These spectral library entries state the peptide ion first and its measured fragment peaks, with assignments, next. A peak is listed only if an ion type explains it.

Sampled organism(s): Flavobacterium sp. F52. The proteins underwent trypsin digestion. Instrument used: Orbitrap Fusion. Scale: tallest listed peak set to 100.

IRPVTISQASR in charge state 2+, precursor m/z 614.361
253.168:29 <b2-NH3>
270.193:14 <b2>
349.230:4 <b3-H2O>
479.769:9 <y9++>
548.281:8 <y5>
549.300:17 <y10-NH3++>
557.820:6 <y10++>
567.360:7 <b5>
605.357:18 <parent-H2O++>
652.445:4 <a6>
661.361:7 <y6>
680.444:10 <b6>
749.468:4 <b7-H2O>
762.408:29 <y7>
861.474:6 <y8>
862.471:6 <y8 13C>
895.539:6 <b8>
958.526:100 <y9>
966.570:4 <b9>
Confidence: confident

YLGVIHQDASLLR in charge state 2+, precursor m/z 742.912
249.160:13 <a2>
266.125:3 <internal HQ>
270.179:4 <internal LGV>
277.156:7 <b2>
288.200:3 <y2>
334.176:37 <b3>
383.264:2 <internal LGVI>
405.250:44 <a4>
433.243:41 <b4>
470.252:29 <y8++>
488.318:4 <y4>
517.785:3 <y9-H2O++>
518.330:4 <a5>
526.793:36 <y9++>
546.324:15 <b5>
559.354:32 <y5>
576.328:10 <y10++>
596.328:3 <y11-NH3++>
604.838:87 <y11++>
661.381:33 <y12++>
674.380:43 <y6>
683.386:27 <b6>
733.906:11 <parent-H2O++>
734.403:22 <parent-NH3++>
784.426:3 <y7-H2O>
785.414:3 <y7-NH3>
802.439:71 <y7>
811.446:8 <b7>
926.472:7 <b8>
939.497:100 <y8>
1052.581:53 <y9>
1151.650:3 <y10>
1208.672:16 <y11>
Confidence: confident